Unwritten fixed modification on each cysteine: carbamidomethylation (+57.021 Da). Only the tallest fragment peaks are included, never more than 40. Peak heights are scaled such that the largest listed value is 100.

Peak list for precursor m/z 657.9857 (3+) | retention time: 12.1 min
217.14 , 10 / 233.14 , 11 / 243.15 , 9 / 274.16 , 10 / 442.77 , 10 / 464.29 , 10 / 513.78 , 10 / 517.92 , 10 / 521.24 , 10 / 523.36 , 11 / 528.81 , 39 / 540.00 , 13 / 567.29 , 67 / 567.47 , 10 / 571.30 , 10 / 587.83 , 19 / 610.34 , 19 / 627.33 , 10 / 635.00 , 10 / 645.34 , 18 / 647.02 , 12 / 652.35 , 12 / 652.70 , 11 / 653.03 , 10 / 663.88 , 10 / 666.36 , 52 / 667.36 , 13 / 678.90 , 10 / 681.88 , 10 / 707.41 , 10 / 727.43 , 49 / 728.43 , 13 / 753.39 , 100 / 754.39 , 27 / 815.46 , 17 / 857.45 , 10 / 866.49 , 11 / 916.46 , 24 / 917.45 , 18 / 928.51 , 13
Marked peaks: 567.29 y4, 666.36 y5 +V, 753.39 y6 +S, 916.46 y7 +Y, 928.51 b9, 528.81 b10²⁺ +Q, 610.34 b11²⁺ +Y, 652.35 prec-H2O³⁺, 667.36 y5 13C, 754.39 y6 13C, 917.45 y7 13C
Rank 1: KLGAEVDTNQYSVNDYR (strong)
Modified residues: none
Elemental formula: C84H130N24O31
Share of listed intensity explained: 51%
Bonds covered: 5 of 16
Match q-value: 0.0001
Species: Saccharomyces cerevisiae
Measured neutral mass: 1970.935 Da

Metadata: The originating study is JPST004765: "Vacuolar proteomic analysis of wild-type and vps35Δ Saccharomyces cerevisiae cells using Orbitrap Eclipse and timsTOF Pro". The sample analysed here came from Saccharomyces cerevisiae. Sample conditions: strain: BY4741; material: isolated vacuoles; genotype: vps35 deletion; time: stationary phase. Enzyme used for proteolysis: trypsin. The fragment scans are low resolution (about ±0.5 m/z).